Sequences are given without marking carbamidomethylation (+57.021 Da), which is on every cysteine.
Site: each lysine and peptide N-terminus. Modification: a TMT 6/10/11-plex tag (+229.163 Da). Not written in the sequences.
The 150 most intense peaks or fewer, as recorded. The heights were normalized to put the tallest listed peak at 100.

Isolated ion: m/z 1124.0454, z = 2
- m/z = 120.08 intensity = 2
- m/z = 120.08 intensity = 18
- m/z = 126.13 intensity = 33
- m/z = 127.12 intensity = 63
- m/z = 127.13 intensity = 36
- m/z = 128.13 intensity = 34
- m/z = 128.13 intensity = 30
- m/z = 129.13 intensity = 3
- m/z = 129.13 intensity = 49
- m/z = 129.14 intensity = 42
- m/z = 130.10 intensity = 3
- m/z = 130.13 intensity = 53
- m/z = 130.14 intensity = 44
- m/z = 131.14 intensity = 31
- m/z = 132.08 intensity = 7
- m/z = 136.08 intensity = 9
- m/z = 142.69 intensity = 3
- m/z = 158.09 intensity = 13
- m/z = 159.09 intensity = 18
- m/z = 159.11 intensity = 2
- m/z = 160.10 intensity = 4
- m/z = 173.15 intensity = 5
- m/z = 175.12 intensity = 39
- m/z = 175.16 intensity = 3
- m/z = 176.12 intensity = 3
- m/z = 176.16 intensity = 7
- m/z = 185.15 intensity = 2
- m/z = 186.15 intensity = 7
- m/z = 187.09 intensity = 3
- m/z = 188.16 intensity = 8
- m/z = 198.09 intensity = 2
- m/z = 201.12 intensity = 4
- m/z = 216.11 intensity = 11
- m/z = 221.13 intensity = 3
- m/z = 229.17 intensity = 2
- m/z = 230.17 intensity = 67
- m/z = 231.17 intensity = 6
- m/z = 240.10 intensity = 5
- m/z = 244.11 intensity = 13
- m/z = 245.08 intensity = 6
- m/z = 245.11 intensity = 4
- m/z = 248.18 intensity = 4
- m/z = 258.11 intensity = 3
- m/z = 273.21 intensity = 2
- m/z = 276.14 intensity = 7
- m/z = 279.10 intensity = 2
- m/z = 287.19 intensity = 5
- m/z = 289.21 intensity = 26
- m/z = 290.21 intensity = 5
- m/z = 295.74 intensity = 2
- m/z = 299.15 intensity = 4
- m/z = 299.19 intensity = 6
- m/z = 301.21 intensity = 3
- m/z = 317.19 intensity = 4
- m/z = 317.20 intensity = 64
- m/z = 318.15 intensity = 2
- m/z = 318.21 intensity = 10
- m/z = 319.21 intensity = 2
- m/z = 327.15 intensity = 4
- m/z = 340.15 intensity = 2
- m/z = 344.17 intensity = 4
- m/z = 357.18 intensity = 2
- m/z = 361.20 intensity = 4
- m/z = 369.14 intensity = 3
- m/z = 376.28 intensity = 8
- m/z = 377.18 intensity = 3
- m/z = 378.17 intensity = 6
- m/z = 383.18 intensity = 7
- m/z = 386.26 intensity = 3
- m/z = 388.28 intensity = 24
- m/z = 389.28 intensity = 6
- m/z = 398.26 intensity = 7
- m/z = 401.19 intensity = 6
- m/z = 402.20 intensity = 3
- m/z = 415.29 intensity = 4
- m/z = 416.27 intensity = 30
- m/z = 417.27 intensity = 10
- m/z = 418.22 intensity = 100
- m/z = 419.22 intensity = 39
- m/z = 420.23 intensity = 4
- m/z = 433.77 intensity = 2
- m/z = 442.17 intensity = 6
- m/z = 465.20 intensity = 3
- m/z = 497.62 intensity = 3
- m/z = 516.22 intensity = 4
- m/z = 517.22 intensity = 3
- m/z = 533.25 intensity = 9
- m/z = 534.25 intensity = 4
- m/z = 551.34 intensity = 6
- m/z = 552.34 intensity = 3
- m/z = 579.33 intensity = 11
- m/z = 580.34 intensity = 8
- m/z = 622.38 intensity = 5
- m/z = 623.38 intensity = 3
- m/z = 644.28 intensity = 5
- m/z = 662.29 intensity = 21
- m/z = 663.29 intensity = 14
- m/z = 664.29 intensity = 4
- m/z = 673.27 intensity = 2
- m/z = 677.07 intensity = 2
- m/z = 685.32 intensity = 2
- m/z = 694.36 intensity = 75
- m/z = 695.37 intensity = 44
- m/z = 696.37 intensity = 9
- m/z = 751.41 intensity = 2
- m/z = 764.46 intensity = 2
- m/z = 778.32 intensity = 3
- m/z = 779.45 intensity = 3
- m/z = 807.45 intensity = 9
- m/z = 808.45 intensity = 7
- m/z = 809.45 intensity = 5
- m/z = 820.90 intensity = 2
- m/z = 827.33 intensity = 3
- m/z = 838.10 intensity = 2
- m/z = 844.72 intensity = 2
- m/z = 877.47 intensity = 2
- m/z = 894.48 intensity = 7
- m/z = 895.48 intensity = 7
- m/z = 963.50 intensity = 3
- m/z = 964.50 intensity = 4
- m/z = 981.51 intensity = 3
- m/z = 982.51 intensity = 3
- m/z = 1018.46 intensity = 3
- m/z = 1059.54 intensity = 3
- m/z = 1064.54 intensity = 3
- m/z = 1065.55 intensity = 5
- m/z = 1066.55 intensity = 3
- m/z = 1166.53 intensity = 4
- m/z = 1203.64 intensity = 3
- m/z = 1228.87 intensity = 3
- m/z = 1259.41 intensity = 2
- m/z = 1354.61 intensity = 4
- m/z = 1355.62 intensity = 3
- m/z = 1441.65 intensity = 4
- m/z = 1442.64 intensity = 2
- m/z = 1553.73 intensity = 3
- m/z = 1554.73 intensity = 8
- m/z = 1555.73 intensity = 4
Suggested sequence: SVYDISSTFQIDEDGWR
P(correct): 99%
Mods: only the fixed ones
Calculated monoisotopic mass: 2246.0694 Da
Error: +3.0 ppm
Protein: Laminin subunit gamma-1 (Lamc1, P02468)
Protein positions: 509-525
Peptide ends: one end was not made by the enzyme
Annotation:
| m/z | ion |
|---|---|
| 418.22 | y3 |
| 694.36 | b4 |
| 230.17 | cleaved tag |
| 317.20 | b1 |
| 127.12 | reporter ion |
| 130.13 | reporter ion |
| 129.13 | reporter ion |
| 695.37 | b4 M+1 |
| 130.14 | reporter ion |
| 129.14 | reporter ion |
| 419.22 | y3 M+1 |
| 175.12 | y1 |
| 127.13 | reporter ion |
| 128.13 | reporter ion |
| 126.13 | reporter ion |
| 131.14 | reporter ion |
| 416.27 | b2 |
| 128.13 | reporter ion |
| 289.21 | a1 |
| 388.28 | a2 |
| 662.29 | y5 |
| 120.08 | imm(F) |
| 159.09 | imm(W) |
| 663.29 | y5 M+1 |
| 244.11 | int(GW) |
| 158.09 | y1-NH3 |
| 216.11 | int(GW-CO) |
| 579.33 | b3 |
| 417.27 | b2 M+1 |
| 318.21 | b1 M+1 |
| 807.45 | b5 |
| 533.25 | y4 |
| 136.08 | imm(Y) |
| 696.37 | b4 M+2 |
| 580.34 | b3 M+1 |
| 895.48 | b6 M+1 |
| 276.14 | int(FQ) |
| 398.26 | b2-H2O |
| 894.48 | b6 |
| 808.45 | b5 M+1 |
| 231.17 | cleaved tag M+1 |
| 401.19 | y3-NH3 |
| 551.34 | a3 |
| 389.28 | a2 M+1 |
| 378.17 | int(VYD) |
| 245.08 | int(DE) |
| 644.28 | y5-H2O |
| 290.21 | a1 M+1 |
| 809.45 | b5 M+2 |
| 245.11 | int(GW) M+1 |
| 516.22 | y4-NH3 |
| 361.20 | y2 |
| 201.12 | int(IS) |
| 534.25 | y4 M+1 |
| 160.10 | imm(W) M+1 |
| 420.23 | y3 M+2 |
| 344.17 | y2-NH3 |
| 664.29 | y5 M+2 |
| 981.51 | b7 |
| 129.13 | reporter ion |
| 176.12 | y1 M+1 |
| 963.50 | b7-H2O |
| 552.34 | a3 M+1 |
| 982.51 | b7 M+1 |
| 1553.73 | y13 |
| 517.22 | y4-NH3 M+1 |
| 402.20 | y3-NH3 M+1 |
| 779.45 | a5 |
| 1018.46 | y8 |
| 377.18 | int(TFQ) |
| 1064.54 | b8-H2O |
| 279.10 | int(YD) |
| 357.18 | int(QID) |
| 319.21 | b1 M+2 |

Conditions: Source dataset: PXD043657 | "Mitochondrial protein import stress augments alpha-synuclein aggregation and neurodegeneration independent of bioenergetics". Origin (species): Mus musculus. Sample details: material: spinal cord, Triton X-100 insoluble fraction; extract: 0.5% Triton X-100 insoluble fraction. enzyme=trypsin. What were the spectra measured on? Orbitrap Fusion Lumos.